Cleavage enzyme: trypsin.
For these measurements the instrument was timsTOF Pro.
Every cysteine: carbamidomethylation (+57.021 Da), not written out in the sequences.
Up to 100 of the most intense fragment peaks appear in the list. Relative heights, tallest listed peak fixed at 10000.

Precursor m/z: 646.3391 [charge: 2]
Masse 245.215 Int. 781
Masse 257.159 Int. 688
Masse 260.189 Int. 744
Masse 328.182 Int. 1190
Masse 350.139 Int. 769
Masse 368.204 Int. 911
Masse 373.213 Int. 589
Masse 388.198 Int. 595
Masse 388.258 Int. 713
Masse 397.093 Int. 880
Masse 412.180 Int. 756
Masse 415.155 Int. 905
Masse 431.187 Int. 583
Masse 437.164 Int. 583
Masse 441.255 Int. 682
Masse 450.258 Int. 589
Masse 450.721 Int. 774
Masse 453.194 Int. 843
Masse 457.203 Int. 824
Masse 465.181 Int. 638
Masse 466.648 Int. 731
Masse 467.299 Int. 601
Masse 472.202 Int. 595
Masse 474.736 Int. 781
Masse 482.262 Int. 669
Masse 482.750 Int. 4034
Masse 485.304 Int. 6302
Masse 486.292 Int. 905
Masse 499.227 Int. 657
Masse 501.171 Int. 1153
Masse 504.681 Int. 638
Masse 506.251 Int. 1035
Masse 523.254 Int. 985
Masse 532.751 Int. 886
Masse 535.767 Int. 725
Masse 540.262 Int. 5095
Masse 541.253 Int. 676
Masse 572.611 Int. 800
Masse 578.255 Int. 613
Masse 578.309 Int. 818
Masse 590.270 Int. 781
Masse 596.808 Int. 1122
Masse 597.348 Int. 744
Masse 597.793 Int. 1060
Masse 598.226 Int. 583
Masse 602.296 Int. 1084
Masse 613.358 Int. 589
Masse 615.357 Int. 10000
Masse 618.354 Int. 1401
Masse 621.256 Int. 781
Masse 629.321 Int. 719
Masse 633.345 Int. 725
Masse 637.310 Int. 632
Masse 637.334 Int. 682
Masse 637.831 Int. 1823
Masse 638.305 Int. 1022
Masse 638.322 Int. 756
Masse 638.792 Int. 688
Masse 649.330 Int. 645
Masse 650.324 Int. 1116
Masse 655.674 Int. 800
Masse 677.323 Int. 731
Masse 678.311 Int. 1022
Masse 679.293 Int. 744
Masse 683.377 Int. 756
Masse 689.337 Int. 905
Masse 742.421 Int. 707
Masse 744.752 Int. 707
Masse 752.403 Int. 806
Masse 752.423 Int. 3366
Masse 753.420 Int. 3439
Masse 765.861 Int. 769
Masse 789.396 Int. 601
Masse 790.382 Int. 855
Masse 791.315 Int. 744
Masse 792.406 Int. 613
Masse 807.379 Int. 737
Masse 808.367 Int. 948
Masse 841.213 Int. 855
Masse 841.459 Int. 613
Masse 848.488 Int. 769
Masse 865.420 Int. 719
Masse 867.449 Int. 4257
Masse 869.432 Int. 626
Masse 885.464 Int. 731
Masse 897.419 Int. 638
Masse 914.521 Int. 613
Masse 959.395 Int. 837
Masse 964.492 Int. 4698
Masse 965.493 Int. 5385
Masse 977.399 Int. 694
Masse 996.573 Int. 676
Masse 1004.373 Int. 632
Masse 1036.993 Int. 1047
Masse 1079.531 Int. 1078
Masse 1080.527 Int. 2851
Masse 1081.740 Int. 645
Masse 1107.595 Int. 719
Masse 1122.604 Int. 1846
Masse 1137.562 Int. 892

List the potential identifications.
VLDPDHPLMVR, firm

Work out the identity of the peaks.
257.159 -> y2-NH3+; 328.182 -> b3+; 368.204 -> y6-NH3++; 388.198 -> y3-NH3+; 482.750 -> y8++; 540.262 -> b5+; 596.808 -> y10++; 615.357 -> y5+; 637.334 -> p-H2O++; 637.831 -> p-NH3++; 649.330 -> a6+; 677.323 -> b6+; 752.423 -> y6+; 867.449 -> y7+; 869.432 -> b8-H2O+; 964.492 -> y8+; 965.493 -> y8+ 13C; 1079.531 -> y9+

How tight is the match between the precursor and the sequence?
The theoretical m/z is 646.3450, which gives an error of -9.1 ppm.

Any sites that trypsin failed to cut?
It has none.

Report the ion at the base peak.
The peak at m/z 615.357 is the ion y5+, which here means the last 5 residues (PLMVR), charge 1+.

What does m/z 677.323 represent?
That's b6+ at m/z 677.323, in other words the first 6 residues (VLDPDH), charge 1+.